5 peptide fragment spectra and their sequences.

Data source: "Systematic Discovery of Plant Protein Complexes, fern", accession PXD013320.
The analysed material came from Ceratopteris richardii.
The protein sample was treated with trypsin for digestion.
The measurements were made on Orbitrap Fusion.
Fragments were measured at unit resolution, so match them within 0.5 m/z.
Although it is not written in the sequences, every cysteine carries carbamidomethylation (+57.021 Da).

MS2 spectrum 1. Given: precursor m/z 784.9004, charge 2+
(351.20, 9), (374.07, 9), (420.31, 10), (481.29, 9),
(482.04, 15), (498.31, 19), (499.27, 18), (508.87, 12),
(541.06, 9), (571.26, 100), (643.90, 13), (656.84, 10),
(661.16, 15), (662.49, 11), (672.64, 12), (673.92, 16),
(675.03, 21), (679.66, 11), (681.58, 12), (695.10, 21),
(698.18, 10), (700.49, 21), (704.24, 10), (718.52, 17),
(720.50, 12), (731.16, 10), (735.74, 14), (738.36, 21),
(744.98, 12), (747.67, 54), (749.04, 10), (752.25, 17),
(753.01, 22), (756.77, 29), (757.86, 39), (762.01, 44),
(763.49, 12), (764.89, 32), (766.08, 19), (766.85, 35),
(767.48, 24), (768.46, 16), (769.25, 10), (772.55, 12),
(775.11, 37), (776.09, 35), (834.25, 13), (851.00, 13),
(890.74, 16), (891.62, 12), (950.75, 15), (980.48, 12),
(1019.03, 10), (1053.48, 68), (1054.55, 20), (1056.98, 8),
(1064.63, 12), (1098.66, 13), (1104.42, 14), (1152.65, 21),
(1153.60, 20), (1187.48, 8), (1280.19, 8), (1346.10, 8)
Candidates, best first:
* SNNTVYTASVTGQVK, probable, 90%
Modified residues: none; Calculated monoisotopic mass: 1567.7842 Da; Neutral mass: 1567.786 Da
Marked peaks:
(351.20, 9) "n/a", (374.07, 9) "n/a", (420.31, 10) "n/a", (481.29, 9) "n/a",
(482.04, 15) "n/a", (498.31, 19) "b5-H2O", (499.27, 18) "n/a", (508.87, 12) "n/a",
(541.06, 9) "n/a", (571.26, 100) "n/a", (643.90, 13) "n/a", (656.84, 10) "n/a",
(661.16, 15) "n/a", (662.49, 11) "n/a", (672.64, 12) "n/a", (673.92, 16) "n/a",
(675.03, 21) "n/a", (679.66, 11) "n/a", (681.58, 12) "n/a", (695.10, 21) "n/a",
(698.18, 10) "n/a", (700.49, 21) "y7-H2O", (704.24, 10) "n/a", (718.52, 17) "y7",
(720.50, 12) "n/a", (731.16, 10) "n/a", (735.74, 14) "n/a", (738.36, 21) "n/a",
(744.98, 12) "n/a", (747.67, 54) "n/a", (749.04, 10) "n/a", (752.25, 17) "n/a",
(753.01, 22) "n/a", (756.77, 29) "n/a", (757.86, 39) "n/a", (762.01, 44) "n/a",
(763.49, 12) "n/a", (764.89, 32) "n/a", (766.08, 19) "n/a", (766.85, 35) "n/a",
(767.48, 24) "n/a", (768.46, 16) "n/a", (769.25, 10) "n/a", (772.55, 12) "n/a",
(775.11, 37) "n/a", (776.09, 35) "n/a", (834.25, 13) "n/a", (851.00, 13) "n/a",
(890.74, 16) "y9", (891.62, 12) "y9 M+1", (950.75, 15) "n/a", (980.48, 12) "n/a",
(1019.03, 10) "n/a", (1053.48, 68) "y10", (1054.55, 20) "y10 M+1", (1056.98, 8) "n/a",
(1064.63, 12) "n/a", (1098.66, 13) "n/a", (1104.42, 14) "n/a", (1152.65, 21) "y11",
(1153.60, 20) "n/a", (1187.48, 8) "n/a", (1280.19, 8) "n/a", (1346.10, 8) "n/a"

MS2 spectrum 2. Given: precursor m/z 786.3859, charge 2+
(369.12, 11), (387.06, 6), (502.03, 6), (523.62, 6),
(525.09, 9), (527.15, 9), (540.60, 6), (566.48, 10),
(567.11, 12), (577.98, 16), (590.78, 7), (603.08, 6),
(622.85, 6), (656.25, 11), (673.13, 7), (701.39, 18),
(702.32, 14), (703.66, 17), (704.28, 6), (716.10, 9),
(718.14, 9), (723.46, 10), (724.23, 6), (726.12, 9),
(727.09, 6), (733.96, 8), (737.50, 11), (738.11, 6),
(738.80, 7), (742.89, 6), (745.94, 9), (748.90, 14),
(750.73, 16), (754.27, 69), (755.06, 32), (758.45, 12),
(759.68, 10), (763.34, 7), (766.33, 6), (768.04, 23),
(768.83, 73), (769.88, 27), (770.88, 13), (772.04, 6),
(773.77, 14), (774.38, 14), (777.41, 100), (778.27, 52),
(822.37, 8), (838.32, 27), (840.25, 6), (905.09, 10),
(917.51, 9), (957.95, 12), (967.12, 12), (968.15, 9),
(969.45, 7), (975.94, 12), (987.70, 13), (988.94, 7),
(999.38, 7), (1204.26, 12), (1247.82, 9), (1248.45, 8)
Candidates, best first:
* FTAATLEHGM[Oxidation]QPPR, probable, 90%
Modified residues: oxidation on M10; Calculated monoisotopic mass: 1570.7562 Da; Neutral mass: 1570.757 Da
Marked peaks:
(369.12, 11) "y3", (387.06, 6) "n/a", (502.03, 6) "n/a", (523.62, 6) "n/a",
(525.09, 9) "n/a", (527.15, 9) "n/a", (540.60, 6) "n/a", (566.48, 10) "n/a",
(567.11, 12) "n/a", (577.98, 16) "n/a", (590.78, 7) "n/a", (603.08, 6) "n/a",
(622.85, 6) "n/a", (656.25, 11) "n/a", (673.13, 7) "n/a", (701.39, 18) "y6",
(702.32, 14) "n/a", (703.66, 17) "n/a", (704.28, 6) "n/a", (716.10, 9) "n/a",
(718.14, 9) "n/a", (723.46, 10) "n/a", (724.23, 6) "n/a", (726.12, 9) "n/a",
(727.09, 6) "n/a", (733.96, 8) "n/a", (737.50, 11) "n/a", (738.11, 6) "n/a",
(738.80, 7) "n/a", (742.89, 6) "n/a", (745.94, 9) "n/a", (748.90, 14) "n/a",
(750.73, 16) "n/a", (754.27, 69) "n/a", (755.06, 32) "n/a", (758.45, 12) "n/a",
(759.68, 10) "n/a", (763.34, 7) "n/a", (766.33, 6) "n/a", (768.04, 23) "n/a",
(768.83, 73) "n/a", (769.88, 27) "n/a", (770.88, 13) "n/a", (772.04, 6) "n/a",
(773.77, 14) "n/a", (774.38, 14) "n/a", (777.41, 100) "prec-H2O++", (778.27, 52) "n/a",
(822.37, 8) "n/a", (838.32, 27) "y7", (840.25, 6) "n/a", (905.09, 10) "n/a",
(917.51, 9) "n/a", (957.95, 12) "n/a", (967.12, 12) "n/a", (968.15, 9) "n/a",
(969.45, 7) "n/a", (975.94, 12) "n/a", (987.70, 13) "n/a", (988.94, 7) "n/a",
(999.38, 7) "n/a", (1204.26, 12) "n/a", (1247.82, 9) "n/a", (1248.45, 8) "n/a"

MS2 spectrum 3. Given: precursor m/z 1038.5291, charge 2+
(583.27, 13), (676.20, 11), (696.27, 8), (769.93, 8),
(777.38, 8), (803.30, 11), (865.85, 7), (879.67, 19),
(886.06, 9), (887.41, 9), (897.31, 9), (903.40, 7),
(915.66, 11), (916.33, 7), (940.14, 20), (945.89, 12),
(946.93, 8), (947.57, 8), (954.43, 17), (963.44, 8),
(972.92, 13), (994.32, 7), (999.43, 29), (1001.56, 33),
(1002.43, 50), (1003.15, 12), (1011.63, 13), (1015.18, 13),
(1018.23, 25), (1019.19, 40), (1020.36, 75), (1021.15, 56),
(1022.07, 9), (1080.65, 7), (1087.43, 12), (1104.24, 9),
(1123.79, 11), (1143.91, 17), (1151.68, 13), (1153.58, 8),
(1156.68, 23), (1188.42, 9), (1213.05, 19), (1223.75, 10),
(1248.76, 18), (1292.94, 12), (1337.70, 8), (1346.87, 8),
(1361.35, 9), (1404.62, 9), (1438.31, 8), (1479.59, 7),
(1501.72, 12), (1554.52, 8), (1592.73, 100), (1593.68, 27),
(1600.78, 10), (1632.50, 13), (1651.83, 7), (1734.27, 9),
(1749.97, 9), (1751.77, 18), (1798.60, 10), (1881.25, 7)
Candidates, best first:
* VIISAPSADAPMFVMGVNEK, probable, 90%
Modified residues: none; Calculated monoisotopic mass: 2075.0431 Da; Neutral mass: 2075.044 Da
Marked peaks:
(583.27, 13) "n/a", (676.20, 11) "n/a", (696.27, 8) "n/a", (769.93, 8) "n/a",
(777.38, 8) "n/a", (803.30, 11) "n/a", (865.85, 7) "n/a", (879.67, 19) "n/a",
(886.06, 9) "n/a", (887.41, 9) "n/a", (897.31, 9) "n/a", (903.40, 7) "n/a",
(915.66, 11) "n/a", (916.33, 7) "n/a", (940.14, 20) "n/a", (945.89, 12) "n/a",
(946.93, 8) "n/a", (947.57, 8) "n/a", (954.43, 17) "n/a", (963.44, 8) "n/a",
(972.92, 13) "n/a", (994.32, 7) "n/a", (999.43, 29) "n/a", (1001.56, 33) "n/a",
(1002.43, 50) "n/a", (1003.15, 12) "n/a", (1011.63, 13) "n/a", (1015.18, 13) "n/a",
(1018.23, 25) "n/a", (1019.19, 40) "n/a", (1020.36, 75) "n/a", (1021.15, 56) "n/a",
(1022.07, 9) "n/a", (1080.65, 7) "n/a", (1087.43, 12) "n/a", (1104.24, 9) "n/a",
(1123.79, 11) "n/a", (1143.91, 17) "n/a", (1151.68, 13) "y10", (1153.58, 8) "b12",
(1156.68, 23) "n/a", (1188.42, 9) "n/a", (1213.05, 19) "n/a", (1223.75, 10) "n/a",
(1248.76, 18) "n/a", (1292.94, 12) "n/a", (1337.70, 8) "y12", (1346.87, 8) "n/a",
(1361.35, 9) "n/a", (1404.62, 9) "n/a", (1438.31, 8) "n/a", (1479.59, 7) "n/a",
(1501.72, 12) "n/a", (1554.52, 8) "n/a", (1592.73, 100) "y15", (1593.68, 27) "y15 M+1",
(1600.78, 10) "n/a", (1632.50, 13) "n/a", (1651.83, 7) "n/a", (1734.27, 9) "n/a",
(1749.97, 9) "n/a", (1751.77, 18) "n/a", (1798.60, 10) "n/a", (1881.25, 7) "n/a"

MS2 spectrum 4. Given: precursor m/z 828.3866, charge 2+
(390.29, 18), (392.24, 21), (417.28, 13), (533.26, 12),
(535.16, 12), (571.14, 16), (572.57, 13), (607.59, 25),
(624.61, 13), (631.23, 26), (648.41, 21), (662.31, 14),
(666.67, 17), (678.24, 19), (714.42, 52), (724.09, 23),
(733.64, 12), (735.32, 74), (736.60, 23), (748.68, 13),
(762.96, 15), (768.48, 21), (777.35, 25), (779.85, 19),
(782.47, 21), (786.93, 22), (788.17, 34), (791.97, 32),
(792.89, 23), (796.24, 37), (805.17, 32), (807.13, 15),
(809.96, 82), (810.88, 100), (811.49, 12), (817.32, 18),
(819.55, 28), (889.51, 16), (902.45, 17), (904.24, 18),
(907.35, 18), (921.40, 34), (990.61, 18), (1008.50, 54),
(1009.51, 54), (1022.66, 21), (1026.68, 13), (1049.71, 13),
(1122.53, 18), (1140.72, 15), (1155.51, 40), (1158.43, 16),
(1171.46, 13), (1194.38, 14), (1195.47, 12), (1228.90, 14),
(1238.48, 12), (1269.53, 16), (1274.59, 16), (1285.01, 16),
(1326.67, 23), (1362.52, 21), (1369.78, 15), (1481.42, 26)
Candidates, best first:
* LDTGNFSWGSESVTR, secure, 99%
Modified residues: none; Calculated monoisotopic mass: 1654.7587 Da; Neutral mass: 1654.759 Da
Marked peaks:
(390.29, 18) "n/a", (392.24, 21) "n/a", (417.28, 13) "n/a", (533.26, 12) "n/a",
(535.16, 12) "n/a", (571.14, 16) "n/a", (572.57, 13) "n/a", (607.59, 25) "n/a",
(624.61, 13) "n/a", (631.23, 26) "b6-NH3", (648.41, 21) "b6", (662.31, 14) "n/a",
(666.67, 17) "n/a", (678.24, 19) "y6", (714.42, 52) "y13++", (724.09, 23) "n/a",
(733.64, 12) "n/a", (735.32, 74) "y7", (736.60, 23) "n/a", (748.68, 13) "n/a",
(762.96, 15) "n/a", (768.48, 21) "n/a", (777.35, 25) "n/a", (779.85, 19) "n/a",
(782.47, 21) "n/a", (786.93, 22) "n/a", (788.17, 34) "n/a", (791.97, 32) "n/a",
(792.89, 23) "n/a", (796.24, 37) "n/a", (805.17, 32) "n/a", (807.13, 15) "n/a",
(809.96, 82) "n/a", (810.88, 100) "n/a", (811.49, 12) "n/a", (817.32, 18) "n/a",
(819.55, 28) "prec-H2O++", (889.51, 16) "n/a", (902.45, 17) "n/a", (904.24, 18) "n/a",
(907.35, 18) "n/a", (921.40, 34) "y8", (990.61, 18) "n/a", (1008.50, 54) "y9",
(1009.51, 54) "n/a", (1022.66, 21) "n/a", (1026.68, 13) "n/a", (1049.71, 13) "n/a",
(1122.53, 18) "n/a", (1140.72, 15) "n/a", (1155.51, 40) "y10", (1158.43, 16) "n/a",
(1171.46, 13) "n/a", (1194.38, 14) "b11", (1195.47, 12) "b11 M+1", (1228.90, 14) "n/a",
(1238.48, 12) "n/a", (1269.53, 16) "y11", (1274.59, 16) "n/a", (1285.01, 16) "n/a",
(1326.67, 23) "y12", (1362.52, 21) "b13-H2O", (1369.78, 15) "n/a", (1481.42, 26) "n/a"

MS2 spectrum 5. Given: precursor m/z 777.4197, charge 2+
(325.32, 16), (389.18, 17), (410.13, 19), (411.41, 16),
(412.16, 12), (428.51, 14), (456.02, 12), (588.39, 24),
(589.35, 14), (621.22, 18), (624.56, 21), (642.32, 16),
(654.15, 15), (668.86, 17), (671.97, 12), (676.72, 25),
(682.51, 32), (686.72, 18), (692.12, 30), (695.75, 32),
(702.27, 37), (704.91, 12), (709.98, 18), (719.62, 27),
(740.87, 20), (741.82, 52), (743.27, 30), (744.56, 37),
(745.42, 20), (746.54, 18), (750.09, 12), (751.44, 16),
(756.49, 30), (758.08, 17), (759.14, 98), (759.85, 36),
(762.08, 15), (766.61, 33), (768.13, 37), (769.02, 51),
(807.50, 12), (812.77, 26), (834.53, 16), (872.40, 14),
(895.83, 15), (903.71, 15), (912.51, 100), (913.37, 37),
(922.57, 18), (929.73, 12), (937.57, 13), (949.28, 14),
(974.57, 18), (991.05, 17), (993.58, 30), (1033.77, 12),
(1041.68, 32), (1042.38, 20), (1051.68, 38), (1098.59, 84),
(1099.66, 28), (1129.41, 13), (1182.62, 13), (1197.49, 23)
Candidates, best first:
* VLGSVGEPINPSAWK, probable, 90%
Modified residues: none; Calculated monoisotopic mass: 1552.8249 Da; Neutral mass: 1552.825 Da
Marked peaks:
(325.32, 16) "n/a", (389.18, 17) "n/a", (410.13, 19) "n/a", (411.41, 16) "n/a",
(412.16, 12) "n/a", (428.51, 14) "n/a", (456.02, 12) "n/a", (588.39, 24) "y5",
(589.35, 14) "n/a", (621.22, 18) "n/a", (624.56, 21) "n/a", (642.32, 16) "b7",
(654.15, 15) "n/a", (668.86, 17) "n/a", (671.97, 12) "n/a", (676.72, 25) "n/a",
(682.51, 32) "n/a", (686.72, 18) "n/a", (692.12, 30) "n/a", (695.75, 32) "n/a",
(702.27, 37) "y6", (704.91, 12) "n/a", (709.98, 18) "n/a", (719.62, 27) "n/a",
(740.87, 20) "n/a", (741.82, 52) "n/a", (743.27, 30) "n/a", (744.56, 37) "n/a",
(745.42, 20) "n/a", (746.54, 18) "n/a", (750.09, 12) "n/a", (751.44, 16) "n/a",
(756.49, 30) "n/a", (758.08, 17) "n/a", (759.14, 98) "n/a", (759.85, 36) "n/a",
(762.08, 15) "n/a", (766.61, 33) "n/a", (768.13, 37) "prec-H2O++", (769.02, 51) "n/a",
(807.50, 12) "n/a", (812.77, 26) "n/a", (834.53, 16) "b9-H2O", (872.40, 14) "n/a",
(895.83, 15) "n/a", (903.71, 15) "n/a", (912.51, 100) "y8", (913.37, 37) "y8 M+1",
(922.57, 18) "n/a", (929.73, 12) "n/a", (937.57, 13) "n/a", (949.28, 14) "n/a",
(974.57, 18) "n/a", (991.05, 17) "n/a", (993.58, 30) "n/a", (1033.77, 12) "n/a",
(1041.68, 32) "y9", (1042.38, 20) "n/a", (1051.68, 38) "n/a", (1098.59, 84) "y10",
(1099.66, 28) "y10 M+1", (1129.41, 13) "n/a", (1182.62, 13) "n/a", (1197.49, 23) "y11"